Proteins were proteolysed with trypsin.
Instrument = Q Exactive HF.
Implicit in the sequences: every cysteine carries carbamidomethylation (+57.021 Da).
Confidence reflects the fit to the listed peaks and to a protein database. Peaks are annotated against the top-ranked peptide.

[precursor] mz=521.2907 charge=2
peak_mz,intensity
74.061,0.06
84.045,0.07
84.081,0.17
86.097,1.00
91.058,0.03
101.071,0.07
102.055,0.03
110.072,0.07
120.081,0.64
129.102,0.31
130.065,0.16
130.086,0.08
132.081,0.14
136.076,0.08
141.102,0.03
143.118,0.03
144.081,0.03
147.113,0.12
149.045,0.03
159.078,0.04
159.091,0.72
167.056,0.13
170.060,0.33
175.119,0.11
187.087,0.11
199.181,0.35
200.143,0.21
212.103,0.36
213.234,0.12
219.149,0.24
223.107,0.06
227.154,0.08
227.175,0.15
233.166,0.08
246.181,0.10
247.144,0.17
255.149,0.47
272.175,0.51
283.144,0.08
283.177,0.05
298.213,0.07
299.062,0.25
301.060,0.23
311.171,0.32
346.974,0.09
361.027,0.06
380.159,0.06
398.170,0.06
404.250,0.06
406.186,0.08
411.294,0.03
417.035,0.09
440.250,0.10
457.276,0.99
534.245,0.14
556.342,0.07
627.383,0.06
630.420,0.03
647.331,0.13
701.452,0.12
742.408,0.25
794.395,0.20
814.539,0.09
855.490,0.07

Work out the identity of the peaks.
[(84.081, "immonium K-NH3"), (86.097, "immonium L/I"), (129.102, "y1-H2O"), (130.086, "y1-NH3"), (147.113, "y1"), (159.091, "immonium W"), (246.181, "y2"), (272.175, "a2"), (311.171, "internal-VPN"), (440.250, "y4-NH3"), (457.276, "y4"), (556.342, "y5"), (627.383, "y6"), (742.408, "y7"), (855.490, "y8")]

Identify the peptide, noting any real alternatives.
WLDAVPNVK (99%)

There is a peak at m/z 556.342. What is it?
The peak at m/z 556.342 is assigned to y5, which represents the last 5 residues (VPNVK), charge 1+.

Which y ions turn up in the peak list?
y1, y2, y4, y5, y6, y7 and y8.

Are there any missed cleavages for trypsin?
Count: 0.